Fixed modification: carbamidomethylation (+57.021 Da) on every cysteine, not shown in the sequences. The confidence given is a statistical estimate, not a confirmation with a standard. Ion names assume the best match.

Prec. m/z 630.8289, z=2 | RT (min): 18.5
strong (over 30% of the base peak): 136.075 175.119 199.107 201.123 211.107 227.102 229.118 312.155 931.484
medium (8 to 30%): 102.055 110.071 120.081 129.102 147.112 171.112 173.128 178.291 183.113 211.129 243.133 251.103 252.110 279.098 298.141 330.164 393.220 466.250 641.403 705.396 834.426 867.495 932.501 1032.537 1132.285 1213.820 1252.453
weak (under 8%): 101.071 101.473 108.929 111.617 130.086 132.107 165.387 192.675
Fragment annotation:
y1: 147.11
y3: 393.22
y6: 705.40
y7: 834.43
y8: 931.48
y8^2+: 466.25
y9: 1032.54
b2: 229.12
b3: 330.16
y1-H2O: 129.10
y1-NH3: 130.09
y8-CH4SO: 867.50
b2-H2O: 211.11
b3-H2O: 312.16
a1: 102.06
a2: 201.12
int TP-CO: 171.11
int TP: 199.11
int PE: 227.10
int PEA: 298.14
imm(Q): 101.07
Interpretation: EVTPEALQM[+15.9949]VK
Confidence in the match: 0.99
Next best: none in contention
Matched intensity: 66%

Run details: organism=Xenopus laevis. Sample details: material: egg extract replicating chromatin; fraction: band 09. Proteolytic enzyme: trypsin. Acquired on Orbitrap Fusion Lumos.